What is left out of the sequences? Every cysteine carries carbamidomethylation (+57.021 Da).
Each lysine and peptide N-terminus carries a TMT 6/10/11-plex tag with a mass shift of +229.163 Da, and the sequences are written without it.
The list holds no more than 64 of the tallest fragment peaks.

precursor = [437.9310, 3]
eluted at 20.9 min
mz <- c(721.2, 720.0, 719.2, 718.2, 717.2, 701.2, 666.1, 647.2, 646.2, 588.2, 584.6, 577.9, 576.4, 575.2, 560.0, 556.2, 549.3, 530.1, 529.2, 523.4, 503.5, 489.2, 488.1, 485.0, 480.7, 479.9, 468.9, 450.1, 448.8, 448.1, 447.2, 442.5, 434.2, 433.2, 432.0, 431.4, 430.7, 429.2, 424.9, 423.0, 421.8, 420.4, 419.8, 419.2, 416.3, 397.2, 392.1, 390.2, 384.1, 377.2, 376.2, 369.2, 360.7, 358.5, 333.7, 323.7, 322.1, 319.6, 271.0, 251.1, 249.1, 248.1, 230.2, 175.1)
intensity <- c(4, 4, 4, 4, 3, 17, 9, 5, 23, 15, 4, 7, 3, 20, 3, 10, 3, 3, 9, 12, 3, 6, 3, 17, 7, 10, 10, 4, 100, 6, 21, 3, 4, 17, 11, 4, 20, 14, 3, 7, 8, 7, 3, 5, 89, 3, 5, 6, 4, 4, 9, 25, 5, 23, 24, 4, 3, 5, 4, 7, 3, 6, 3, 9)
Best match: ADLHAQAK (very strong)
Elemental formula: C52[13C]8H100N14[15N]2O16
Calculated mass: 1310.7712 Da
Precursor error: -0.0 ppm
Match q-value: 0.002
Protein: Tyrosyl-DNA phosphodiesterase 1 (Tdp1, Q8BJ37)
Precursor neutral mass: 1310.771 Da
Peak identities:
* 333.7 = b4(2+)
* 369.2 = b5(2+)
* 376.2 = y1
* 416.3 = b2
* 429.2 = y2-H2O
* 432.0 = p-H2O(3+)
* 433.2 = b6(2+)
* 447.2 = y2
* 448.1 = y2 13C
* 448.8 = y6(2+)
* 468.9 = b7(2+)
* 529.2 = b3
* 530.1 = b3 13C
* 575.2 = y3
* 646.2 = y4
* 647.2 = y4 13C
* 666.1 = b4

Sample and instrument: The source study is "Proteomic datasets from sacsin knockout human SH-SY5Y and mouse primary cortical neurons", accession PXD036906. Sampled organism(s): Mus musculus. Digest: trypsin. Fragmentation: CID. Fragment tolerance: 0.5 m/z.